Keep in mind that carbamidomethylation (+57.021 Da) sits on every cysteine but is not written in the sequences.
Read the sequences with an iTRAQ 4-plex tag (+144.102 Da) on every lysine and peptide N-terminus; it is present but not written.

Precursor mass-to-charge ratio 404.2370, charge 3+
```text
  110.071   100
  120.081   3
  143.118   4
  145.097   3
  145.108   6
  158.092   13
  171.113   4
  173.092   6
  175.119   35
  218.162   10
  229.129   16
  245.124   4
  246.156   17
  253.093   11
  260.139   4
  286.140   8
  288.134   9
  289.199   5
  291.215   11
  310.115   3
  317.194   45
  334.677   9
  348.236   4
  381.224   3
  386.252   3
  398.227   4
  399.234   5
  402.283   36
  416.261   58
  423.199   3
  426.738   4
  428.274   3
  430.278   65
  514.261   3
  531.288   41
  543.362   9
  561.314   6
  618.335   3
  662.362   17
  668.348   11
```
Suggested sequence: TALIHDGLAR
Certainty: 99%
Formula: C50[13C]3H91N16[15N]O15 | Calculated monoisotopic mass: 1209.6952 Da | Intensity explained: 87% | Bond coverage: 8 of 9 | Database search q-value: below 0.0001 | Protein: Small ribosomal subunit protein eS12 (Rps12, P63323) | Position in protein: 24-33 | Species: Mus musculus | Stretches of unproven order: L8-A9
Annotation: 110.071 imm H; 143.118 GL-CO internal; 145.108 intact tag; 158.092 y1-NH3; 171.113 GL internal; 175.119 y1; 218.162 a1; 229.129 y2-NH3; 246.156 b1; 253.093 HD internal; 286.140 DGL internal; 289.199 a2; 310.115 HDG internal; 317.194 b2; 334.677 y6^2; 398.227 b6^2; 399.234 y4-NH3; 402.283 a3; 416.261 y4; 423.199 IHDG internal; 426.738 b7^2; 430.278 b3; 514.261 y5-NH3; 531.288 y5; 543.362 b4; 668.348 y6

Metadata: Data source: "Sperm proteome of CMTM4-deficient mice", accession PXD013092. Origin (species): Mus musculus. Experimental condition: material: sperm; itraq mix: Cmtm4 knockout and wild type. The peptides result from digestion with trypsin. The mass spectrometer was Q Exactive.